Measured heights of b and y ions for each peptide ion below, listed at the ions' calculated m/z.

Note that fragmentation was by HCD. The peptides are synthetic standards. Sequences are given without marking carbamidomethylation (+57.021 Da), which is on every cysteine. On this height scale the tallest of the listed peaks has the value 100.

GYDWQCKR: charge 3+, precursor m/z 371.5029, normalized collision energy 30
175.1190;100 y1
221.0921;6 b2
296.1552;2 y4^2+
303.2139;8 y2
389.1949;34 y5^2+
446.7083;38 y6^2+
463.2446;49 y3
591.3032;81 y4
777.3824;2 y5

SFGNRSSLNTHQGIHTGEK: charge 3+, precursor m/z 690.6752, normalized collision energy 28
147.1128;30 y1
235.1077;7 b2
333.1768;25 y3
434.2245;40 y4
503.7569;40 y9^2+
532.7596;11 b10^2+
554.2807;11 y10^2+
571.2834;29 y5
601.2891;66 b11^2+
665.3184;91 b12^2+
693.8291;20 b13^2+
741.3890;100 y7
750.3711;43 b14^2+
818.9006;51 b15^2+
849.4213;9 b8
869.4476;65 y8
897.9351;11 b17^2+
918.4590;28 y17^2+
962.4564;49 b18^2+
963.4643;63 b9
1006.5065;22 y9
1064.5120;59 b10

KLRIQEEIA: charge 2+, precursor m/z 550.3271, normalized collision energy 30
203.1390;26 y2
242.1863;17 b2
384.7400;10 b6^2+
398.2874;3 b3
449.2613;100 b7^2+
505.8033;63 b8^2+
639.4301;7 b5
768.4727;12 b6
858.4680;83 y7
897.5153;62 b7
971.5520;48 y8
1010.5993;3 b8

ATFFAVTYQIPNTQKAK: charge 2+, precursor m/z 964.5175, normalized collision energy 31
147.1128;6 y1
218.1499;6 y2
320.1605;9 b3
467.2289;9 b4
538.2660;18 b5
637.3344;8 b6
738.3821;8 b7
786.4468;100 y7
804.9409;8 y14^2+
899.5309;33 y8
1027.5895;20 y9
1190.6528;38 y10
1291.7004;66 y11
1390.7689;20 y12
1461.8060;17 y13

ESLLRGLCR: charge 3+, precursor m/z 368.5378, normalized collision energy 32
175.1190;11 y1
331.1818;45 y5^2+
335.1496;12 y2
387.7238;100 y6^2+
444.2658;37 y7^2+
448.2337;3 y3
487.7818;23 y8^2+
505.2551;25 y4
774.4403;1 y6

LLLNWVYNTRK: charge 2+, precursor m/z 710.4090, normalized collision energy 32
147.1128;24 y1
227.1754;100 b2
340.2595;12 b3
454.3024;10 b4
483.7614;12 y7^2+
518.3045;22 y4
540.7829;27 y8^2+
597.3250;50 y9^2+
653.8669;12 y10^2+
681.3679;96 y5
780.4363;98 y6
966.5156;77 y7
1080.5585;86 y8
1193.6426;57 y9

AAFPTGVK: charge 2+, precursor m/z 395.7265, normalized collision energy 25
143.0815;26 b2
147.1128;3 y1
246.1812;1 y2
251.1552;13 y5^2+
290.1499;6 b3
303.2027;4 y3
324.6894;51 y6^2+
360.2080;1 y7^2+
404.2504;8 y4
501.3031;100 y5
648.3715;73 y6
719.4086;15 y7

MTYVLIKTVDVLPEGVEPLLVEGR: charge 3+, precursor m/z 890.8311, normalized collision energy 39
175.1190;14 y1
181.0951;1 y3^2+
232.1404;31 y2
233.0954;10 b2
361.1830;13 y3
392.2398;2 y7^2+
396.1588;19 b3
460.2514;16 y4
495.2272;25 b4
525.3068;4 b9^2+
573.3355;15 y5
608.3112;18 b5
647.8537;3 y12^2+
686.4196;8 y6
704.3958;2 y13^2+
721.3953;6 b6
783.4723;100 y7
849.4903;2 b7
912.5149;31 y8
950.5380;4 b8
1011.5833;7 y9
1049.6063;1 b9
1068.6047;35 y10
1164.6333;8 b10
1197.6473;14 y11
1294.7002;45 y12
1376.7858;1 b12
1407.7842;2 y13